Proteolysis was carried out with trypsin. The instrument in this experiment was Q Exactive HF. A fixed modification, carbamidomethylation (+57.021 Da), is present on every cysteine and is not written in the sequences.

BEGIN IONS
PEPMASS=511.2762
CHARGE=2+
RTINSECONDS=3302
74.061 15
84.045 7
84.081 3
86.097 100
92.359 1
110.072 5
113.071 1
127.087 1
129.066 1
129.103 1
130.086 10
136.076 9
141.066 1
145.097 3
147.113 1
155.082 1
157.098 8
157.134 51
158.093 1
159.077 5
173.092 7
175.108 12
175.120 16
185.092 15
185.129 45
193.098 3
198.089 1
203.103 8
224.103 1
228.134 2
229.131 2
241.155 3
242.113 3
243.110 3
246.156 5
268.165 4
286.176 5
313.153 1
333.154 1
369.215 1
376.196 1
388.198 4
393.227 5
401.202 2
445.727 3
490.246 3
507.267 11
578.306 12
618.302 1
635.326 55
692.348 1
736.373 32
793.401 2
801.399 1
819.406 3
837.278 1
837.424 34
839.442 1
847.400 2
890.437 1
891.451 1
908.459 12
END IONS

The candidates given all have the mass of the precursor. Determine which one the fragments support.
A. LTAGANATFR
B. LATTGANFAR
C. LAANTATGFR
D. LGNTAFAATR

B = LATTGANFAR. Match counts for b and y ions: 4 for A, 11 for B, 4 for C and 2 for D.

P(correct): 99%
Assignments: immonium T = 74.061 | immonium L/I = 86.097 | GA internal = 129.066 | TG-H2O internal = 141.066 | AT-CO internal = 145.097 | AT-H2O internal = 155.082 | a2 = 157.134 | y1-NH3 = 158.093 | TG internal = 159.077 | AT internal = 173.092 | TT-CO internal = 175.108 | y1 = 175.120 | TT-H2O internal = 185.092 | b2 = 185.129 | TT internal = 203.103 | y2-NH3 = 229.131 | GAN internal = 243.110 | y2 = 246.156 | b3-H2O = 268.165 | b3 = 286.176 | ANF internal = 333.154 | b4-H2O = 369.215 | y3-NH3 = 376.196 | y3 = 393.227 | y9-H2O^2 = 445.727 | y4-NH3 = 490.246 | y4 = 507.267 | y5 = 578.306 | y6-NH3 = 618.302 | y6 = 635.326 | y7 = 736.373 | y8-H2O = 819.406 | y8 = 837.424 | y9 = 908.459